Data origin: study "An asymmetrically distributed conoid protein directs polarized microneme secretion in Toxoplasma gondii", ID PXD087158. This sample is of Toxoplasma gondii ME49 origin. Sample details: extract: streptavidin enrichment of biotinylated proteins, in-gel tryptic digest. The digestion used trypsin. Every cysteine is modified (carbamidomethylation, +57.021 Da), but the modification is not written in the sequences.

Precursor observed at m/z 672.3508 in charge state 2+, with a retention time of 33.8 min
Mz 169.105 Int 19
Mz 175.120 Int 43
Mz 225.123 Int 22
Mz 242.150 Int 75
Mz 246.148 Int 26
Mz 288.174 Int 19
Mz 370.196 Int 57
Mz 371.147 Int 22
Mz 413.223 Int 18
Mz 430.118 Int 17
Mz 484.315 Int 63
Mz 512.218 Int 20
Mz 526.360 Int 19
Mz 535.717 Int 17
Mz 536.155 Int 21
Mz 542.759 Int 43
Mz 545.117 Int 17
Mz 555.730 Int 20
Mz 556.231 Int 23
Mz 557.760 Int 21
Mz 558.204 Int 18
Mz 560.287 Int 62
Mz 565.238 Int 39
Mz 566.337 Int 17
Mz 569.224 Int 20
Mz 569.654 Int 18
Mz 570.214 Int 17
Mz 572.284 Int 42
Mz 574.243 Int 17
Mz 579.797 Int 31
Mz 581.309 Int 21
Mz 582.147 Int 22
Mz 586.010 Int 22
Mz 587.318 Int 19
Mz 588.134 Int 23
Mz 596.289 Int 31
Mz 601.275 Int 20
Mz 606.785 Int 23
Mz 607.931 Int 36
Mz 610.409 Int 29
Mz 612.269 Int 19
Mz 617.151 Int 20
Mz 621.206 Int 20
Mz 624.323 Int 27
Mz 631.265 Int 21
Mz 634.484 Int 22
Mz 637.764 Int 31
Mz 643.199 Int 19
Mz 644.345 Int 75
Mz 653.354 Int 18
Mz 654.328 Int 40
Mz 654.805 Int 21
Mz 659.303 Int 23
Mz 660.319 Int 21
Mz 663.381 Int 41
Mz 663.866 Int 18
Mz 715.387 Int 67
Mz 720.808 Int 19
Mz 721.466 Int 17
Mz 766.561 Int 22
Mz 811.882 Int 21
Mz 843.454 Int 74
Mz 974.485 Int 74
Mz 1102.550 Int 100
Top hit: LQQMQACPVLR
Assignment confidence: very strong
PTMs: only the fixed ones
Formula: C56H98N18O16S2
Precursor error: +1.6 ppm
Share of listed intensity explained: 32%
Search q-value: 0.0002
Source protein: Chorein N-terminal domain-containing protein (TGME49_291180, S8F0C5)
Taxon: Toxoplasma gondii
Precursor neutral mass: 1342.687 Da
Fragment annotation: 175.120 y1, 484.315 y4, 644.345 y5, 715.387 y6, 843.454 y7, 974.485 y8, 1102.550 y9, 242.150 b2, 225.123 b2-NH3, 612.269 b5-NH3